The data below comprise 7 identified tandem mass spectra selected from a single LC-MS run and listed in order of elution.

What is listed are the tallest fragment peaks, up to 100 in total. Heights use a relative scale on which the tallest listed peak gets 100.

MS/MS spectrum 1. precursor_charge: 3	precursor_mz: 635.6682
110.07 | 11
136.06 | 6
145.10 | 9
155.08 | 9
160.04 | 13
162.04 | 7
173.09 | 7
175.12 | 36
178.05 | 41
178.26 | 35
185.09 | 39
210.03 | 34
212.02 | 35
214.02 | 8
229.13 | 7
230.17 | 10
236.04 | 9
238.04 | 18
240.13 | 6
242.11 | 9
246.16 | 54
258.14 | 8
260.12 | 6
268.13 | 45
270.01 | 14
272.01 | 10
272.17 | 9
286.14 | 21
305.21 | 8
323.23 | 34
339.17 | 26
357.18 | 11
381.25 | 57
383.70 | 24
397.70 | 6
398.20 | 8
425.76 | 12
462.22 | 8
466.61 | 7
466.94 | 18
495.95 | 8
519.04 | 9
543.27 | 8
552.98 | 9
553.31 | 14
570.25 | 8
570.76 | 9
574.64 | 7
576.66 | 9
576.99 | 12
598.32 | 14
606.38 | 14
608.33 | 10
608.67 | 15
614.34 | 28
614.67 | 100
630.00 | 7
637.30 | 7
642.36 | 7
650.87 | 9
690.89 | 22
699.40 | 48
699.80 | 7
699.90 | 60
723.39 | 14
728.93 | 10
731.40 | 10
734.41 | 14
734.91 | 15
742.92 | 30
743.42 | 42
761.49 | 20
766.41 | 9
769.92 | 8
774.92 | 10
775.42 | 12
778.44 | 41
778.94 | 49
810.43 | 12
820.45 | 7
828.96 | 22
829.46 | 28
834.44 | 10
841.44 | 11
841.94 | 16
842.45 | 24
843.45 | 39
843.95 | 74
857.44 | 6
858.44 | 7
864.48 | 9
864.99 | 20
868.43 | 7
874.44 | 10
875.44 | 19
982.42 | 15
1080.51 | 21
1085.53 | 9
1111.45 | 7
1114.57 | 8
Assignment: (ac)-AATASPGAGRM(ox)DGK(tmtpro)PR
How sure: 90%
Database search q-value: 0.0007; From protein: Mitochondrial 2-oxoglutarate/malate carrier protein (Slc25a11, Q9CR62); Protein's organism: Mus musculus
Interpreted peaks: y(1) at 175.12 | b(2) at 185.09 | a(3) at 258.14 | b(3)-H2O at 268.13 | y(2) at 272.17 | b(3) at 286.14 | cleaved tag at 305.21 | b(4)-H2O at 339.17 | b(4) at 357.18 | y(4)²⁺ at 381.25 | prec-CH4SO³⁺ at 614.34 | prec-NH3³⁺ at 630.00 | y(11)-CH4SO²⁺ at 699.40 | y(11)-CH4SO²⁺+i at 699.90 | y(11)²⁺ at 731.40 | y(12)-CH4SO²⁺ at 742.92 | y(12)-CH4SO²⁺+i at 743.42 | y(4) at 761.49 | y(12)-NH3²⁺ at 766.41 | y(12)²⁺ at 774.92 | y(12)²⁺+i at 775.42 | y(13)-CH4SO²⁺ at 778.44 | y(13)-CH4SO²⁺+i at 778.94 | y(13)²⁺ at 810.43 | b(15)-NH3²⁺ at 857.44 | b(12)-CH4SO at 1080.51

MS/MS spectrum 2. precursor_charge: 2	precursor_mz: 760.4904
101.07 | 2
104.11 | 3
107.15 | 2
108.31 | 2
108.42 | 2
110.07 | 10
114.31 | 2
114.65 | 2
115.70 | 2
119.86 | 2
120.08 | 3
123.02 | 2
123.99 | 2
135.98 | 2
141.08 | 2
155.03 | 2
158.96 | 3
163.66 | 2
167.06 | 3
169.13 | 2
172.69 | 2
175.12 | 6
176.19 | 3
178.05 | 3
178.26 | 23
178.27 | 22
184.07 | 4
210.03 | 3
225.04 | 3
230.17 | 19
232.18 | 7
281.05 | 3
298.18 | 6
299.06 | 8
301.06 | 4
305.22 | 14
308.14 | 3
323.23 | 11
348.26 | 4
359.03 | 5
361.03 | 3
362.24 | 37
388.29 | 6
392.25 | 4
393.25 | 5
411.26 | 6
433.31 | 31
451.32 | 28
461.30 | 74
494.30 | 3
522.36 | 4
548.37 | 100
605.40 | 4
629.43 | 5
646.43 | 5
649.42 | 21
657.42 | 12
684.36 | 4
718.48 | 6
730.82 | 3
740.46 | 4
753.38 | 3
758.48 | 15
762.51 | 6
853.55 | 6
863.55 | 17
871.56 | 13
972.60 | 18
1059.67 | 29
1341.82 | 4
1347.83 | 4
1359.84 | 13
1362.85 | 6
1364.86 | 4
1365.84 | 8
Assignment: (tmtpro)-GVPVTLTPK(tmtpro)
How sure: 99%
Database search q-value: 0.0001; From protein: Nascent polypeptide-associated complex subunit alpha, muscle-specific form (Naca, P70670); Protein's organism: Mus musculus
Interpreted peaks: int(PVT) at 298.18 | cleaved tag at 305.22 | b(1) at 362.24 | int(PVTL) at 411.26 | a(2) at 433.31 | y(1) at 451.32 | b(2) at 461.30 | y(2) at 548.37 | a(4) at 629.43 | y(3) at 649.42 | b(4) at 657.42 | b(5)-H2O at 740.46 | b(5) at 758.48 | y(4) at 762.51 | b(6)-H2O at 853.55 | y(5) at 863.55 | b(6) at 871.56 | b(7) at 972.60 | y(7) at 1059.67

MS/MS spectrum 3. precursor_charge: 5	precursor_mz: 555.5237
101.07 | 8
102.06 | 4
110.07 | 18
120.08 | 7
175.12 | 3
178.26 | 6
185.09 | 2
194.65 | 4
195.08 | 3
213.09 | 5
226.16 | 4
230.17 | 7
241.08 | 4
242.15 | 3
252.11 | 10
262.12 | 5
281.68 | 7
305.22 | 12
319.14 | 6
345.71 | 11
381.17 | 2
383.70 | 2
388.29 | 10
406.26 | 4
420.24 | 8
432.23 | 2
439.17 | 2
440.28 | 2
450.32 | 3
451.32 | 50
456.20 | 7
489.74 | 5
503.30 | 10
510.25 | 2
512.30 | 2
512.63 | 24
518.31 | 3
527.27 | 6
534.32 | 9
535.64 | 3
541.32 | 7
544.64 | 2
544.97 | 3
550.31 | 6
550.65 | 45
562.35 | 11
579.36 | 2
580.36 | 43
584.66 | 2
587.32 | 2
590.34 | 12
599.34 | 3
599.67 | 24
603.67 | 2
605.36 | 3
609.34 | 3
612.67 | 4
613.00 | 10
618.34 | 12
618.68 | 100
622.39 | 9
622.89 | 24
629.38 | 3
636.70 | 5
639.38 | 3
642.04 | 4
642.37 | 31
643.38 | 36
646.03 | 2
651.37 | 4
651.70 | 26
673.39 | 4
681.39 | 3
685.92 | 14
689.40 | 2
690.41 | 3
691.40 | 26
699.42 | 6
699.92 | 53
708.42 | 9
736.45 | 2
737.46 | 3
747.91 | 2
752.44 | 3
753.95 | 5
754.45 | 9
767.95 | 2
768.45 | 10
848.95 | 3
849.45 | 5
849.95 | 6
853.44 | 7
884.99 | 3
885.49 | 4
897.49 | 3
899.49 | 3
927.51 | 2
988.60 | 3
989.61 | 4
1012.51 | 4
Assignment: (tmtpro)-TQFGDK(tmtpro)IHNFGVIQEK(tmtpro)
How sure: 99%
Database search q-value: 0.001; From protein: Very long-chain specific acyl-CoA dehydrogenase, mitochondrial (Acadvl, P50544); Protein's organism: Mus musculus
Interpreted peaks: Imm-Q at 101.07 | Imm-E at 102.06 | Imm-H at 110.07 | Imm-F at 120.08 | y(1)²⁺ at 226.16 | int(IQ) at 242.15 | int(HN) at 252.11 | int(NF) at 262.12 | y(2)-H2O²⁺ at 281.68 | cleaved tag at 305.22 | int(NFG) at 319.14 | y(3)-H2O²⁺ at 345.71 | b(1) at 406.26 | y(1) at 451.32 | int(HNFG) at 456.20 | b(8)³⁺ at 512.63 | b(2) at 534.32 | b(9)³⁺ at 550.65 | y(2)-H2O at 562.35 | y(2) at 580.36 | b(10)³⁺ at 599.67 | int(GDK(tmtpro)) at 605.36 | b(11)³⁺ at 618.68 | b(6)²⁺ at 643.38 | b(12)³⁺ at 651.70 | b(3) at 681.39 | b(13)³⁺ at 689.40 | y(3)-H2O at 690.41 | y(3)-NH3 at 691.40 | b(7)²⁺ at 699.92 | y(3) at 708.42 | b(8)²⁺ at 768.45 | b(5) at 853.44 | b(11)²⁺ at 927.51

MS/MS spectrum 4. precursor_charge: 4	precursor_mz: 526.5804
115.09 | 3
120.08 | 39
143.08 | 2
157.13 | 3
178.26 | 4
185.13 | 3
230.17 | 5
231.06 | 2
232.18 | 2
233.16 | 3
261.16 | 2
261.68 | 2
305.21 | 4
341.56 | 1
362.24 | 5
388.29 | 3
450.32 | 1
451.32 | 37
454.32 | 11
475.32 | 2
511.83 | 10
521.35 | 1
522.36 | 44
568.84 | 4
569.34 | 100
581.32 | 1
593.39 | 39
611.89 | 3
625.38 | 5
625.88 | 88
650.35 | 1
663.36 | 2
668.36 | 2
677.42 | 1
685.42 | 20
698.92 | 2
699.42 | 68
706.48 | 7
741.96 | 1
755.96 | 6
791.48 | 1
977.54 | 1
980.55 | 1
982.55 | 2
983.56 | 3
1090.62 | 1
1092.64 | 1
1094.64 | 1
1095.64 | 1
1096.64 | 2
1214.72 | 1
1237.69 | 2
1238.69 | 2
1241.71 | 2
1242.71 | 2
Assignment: (tmtpro)-GLK(tmtpro)DDLFLAAK(tmtpro)
How sure: 99%
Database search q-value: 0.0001; From protein: Histone-lysine N-methyltransferase Smyd1 (Smyd1, P97443); Protein's organism: Mus musculus
Interpreted peaks: int(AA-CO) at 115.09 | Imm-F at 120.08 | int(AA) at 143.08 | int(LA-CO) at 157.13 | int(LA) at 185.13 | int(DD) at 231.06 | int(LF-CO) at 233.16 | int(LF) at 261.16 | y(2)²⁺ at 261.68 | cleaved tag at 305.21 | b(1) at 362.24 | y(1) at 451.32 | b(3)²⁺ at 454.32 | b(2) at 475.32 | b(4)²⁺ at 511.83 | y(2) at 522.36 | b(5)²⁺ at 569.34 | y(3) at 593.39 | b(6)²⁺ at 625.88 | int(K(tmtpro)DD) at 663.36 | b(7)²⁺ at 699.42 | y(4) at 706.48 | b(8)²⁺ at 755.96 | b(9)²⁺ at 791.48

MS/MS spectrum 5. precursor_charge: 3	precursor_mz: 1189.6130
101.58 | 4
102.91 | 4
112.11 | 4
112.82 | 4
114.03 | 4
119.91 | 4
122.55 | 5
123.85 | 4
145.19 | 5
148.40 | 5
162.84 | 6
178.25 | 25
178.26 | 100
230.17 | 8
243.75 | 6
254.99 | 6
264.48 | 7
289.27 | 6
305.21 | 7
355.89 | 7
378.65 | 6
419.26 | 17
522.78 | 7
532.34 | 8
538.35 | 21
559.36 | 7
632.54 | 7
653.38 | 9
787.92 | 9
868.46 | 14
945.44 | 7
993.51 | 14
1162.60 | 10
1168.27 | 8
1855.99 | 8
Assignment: (tmtpro)-NIFSFYLNRDPEGQPGGELM(ox)LGGTDSK(tmtpro)
How sure: 90%
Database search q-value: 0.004
Interpreted peaks: cleaved tag at 305.21 | b(1) at 419.26 | b(2) at 532.34 | y(2) at 538.35 | y(3) at 653.38 | b(10)²⁺ at 787.92 | b(14)²⁺ at 993.51 | prec-CH4SO³⁺ at 1168.27

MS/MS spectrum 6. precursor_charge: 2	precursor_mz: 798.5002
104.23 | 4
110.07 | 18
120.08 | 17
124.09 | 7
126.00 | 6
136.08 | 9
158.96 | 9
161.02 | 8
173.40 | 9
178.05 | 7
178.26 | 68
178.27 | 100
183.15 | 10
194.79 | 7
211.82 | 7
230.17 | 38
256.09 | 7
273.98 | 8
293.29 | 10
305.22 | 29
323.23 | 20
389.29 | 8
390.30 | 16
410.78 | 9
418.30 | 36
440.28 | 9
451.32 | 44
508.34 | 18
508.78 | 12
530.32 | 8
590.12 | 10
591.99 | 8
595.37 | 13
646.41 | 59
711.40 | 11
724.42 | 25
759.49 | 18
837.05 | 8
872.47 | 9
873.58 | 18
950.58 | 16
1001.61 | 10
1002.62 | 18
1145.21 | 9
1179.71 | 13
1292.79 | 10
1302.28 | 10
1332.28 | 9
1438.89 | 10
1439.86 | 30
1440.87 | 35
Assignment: (tmtpro)-ILDLIESGK(tmtpro)
How sure: 99%
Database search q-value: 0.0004; From protein: Aldehyde dehydrogenase 1A1 (Aldh1a1, P24549); Protein's organism: Mus musculus
Interpreted peaks: cleaved tag at 305.22 | a(1) at 390.30 | b(1) at 418.30 | y(1) at 451.32 | y(2) at 508.34 | y(3) at 595.37 | b(3) at 646.41 | y(4) at 724.42 | b(4) at 759.49 | y(6) at 950.58 | b(6) at 1001.61

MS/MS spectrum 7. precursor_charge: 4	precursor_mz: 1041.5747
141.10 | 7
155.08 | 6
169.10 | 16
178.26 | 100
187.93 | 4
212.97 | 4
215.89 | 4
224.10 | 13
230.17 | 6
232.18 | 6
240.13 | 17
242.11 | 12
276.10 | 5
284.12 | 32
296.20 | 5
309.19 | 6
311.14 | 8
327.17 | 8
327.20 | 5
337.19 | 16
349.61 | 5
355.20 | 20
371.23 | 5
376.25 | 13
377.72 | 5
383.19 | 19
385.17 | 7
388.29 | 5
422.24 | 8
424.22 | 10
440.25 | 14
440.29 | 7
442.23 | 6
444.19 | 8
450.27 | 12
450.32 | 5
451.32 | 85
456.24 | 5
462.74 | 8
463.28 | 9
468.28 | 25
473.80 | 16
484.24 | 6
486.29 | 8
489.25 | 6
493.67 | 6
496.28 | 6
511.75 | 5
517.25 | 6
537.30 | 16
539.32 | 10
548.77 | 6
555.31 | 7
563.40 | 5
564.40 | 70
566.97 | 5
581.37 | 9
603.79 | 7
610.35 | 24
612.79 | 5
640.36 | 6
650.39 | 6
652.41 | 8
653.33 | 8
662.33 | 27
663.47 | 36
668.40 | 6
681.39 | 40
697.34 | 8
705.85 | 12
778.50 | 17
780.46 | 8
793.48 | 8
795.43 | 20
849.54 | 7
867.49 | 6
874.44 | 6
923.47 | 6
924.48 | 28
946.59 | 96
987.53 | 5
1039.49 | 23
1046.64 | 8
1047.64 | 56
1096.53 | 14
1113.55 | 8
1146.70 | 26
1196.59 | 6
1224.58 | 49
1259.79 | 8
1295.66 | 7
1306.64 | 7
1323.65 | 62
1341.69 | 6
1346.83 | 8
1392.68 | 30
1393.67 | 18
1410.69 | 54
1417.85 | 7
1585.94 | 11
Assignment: (tmtpro)-ASFANEDGQVSPGSLLLAGAIAGM(ox)PAASLVTPADVIK(tmtpro)
How sure: 98%
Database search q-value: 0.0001; From protein: Electrogenic aspartate/glutamate antiporter SLC25A13, mitochondrial (Slc25a13, Q9QXX4); Protein's organism: Mus musculus
Interpreted peaks: int(PA-CO) at 141.10 | int(PG) at 155.08 | int(PA) at 169.10 | int(SPG-H2O) at 224.10 | int(PAA) at 240.13 | int(SPG) at 242.11 | int(AGM(ox)) at 276.10 | int(PAD) at 284.12 | int(PAAS) at 327.17 | int(PGSL) at 355.20 | int(GSLL) at 371.23 | b(1) at 376.25 | int(PADV) at 383.19 | int(TPAD) at 385.17 | int(PAASL) at 440.25 | y(1) at 451.32 | b(2) at 463.28 | int(PGSLL) at 468.28 | y(6)²⁺ at 473.80 | int(PADVI) at 496.28 | int(PAASLV) at 539.32 | y(2) at 564.40 | int(PGSLLL) at 581.37 | b(3) at 610.35 | y(3) at 663.47 | b(4) at 681.39 | y(4) at 778.50 | y(13)²⁺ at 793.48 | b(5) at 795.43 | y(5) at 849.54 | b(6) at 924.48 | y(6) at 946.59 | b(7) at 1039.49 | y(7) at 1047.64 | b(8) at 1096.53 | y(8) at 1146.70 | a(9) at 1196.59 | b(9) at 1224.58 | y(9) at 1259.79 | a(10) at 1295.66 | b(10)-NH3 at 1306.64 | b(10) at 1323.65 | y(10) at 1346.83 | b(11)-H2O at 1392.68 | b(11)-NH3 at 1393.67 | b(11) at 1410.69 | y(11) at 1417.85 | y(13) at 1585.94

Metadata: Sampled organism(s): Mus musculus. Sample details: material: heart. Enzymatic digestion was performed using trypsin. How were the spectra acquired? On Orbitrap Fusion Lumos, using HCD.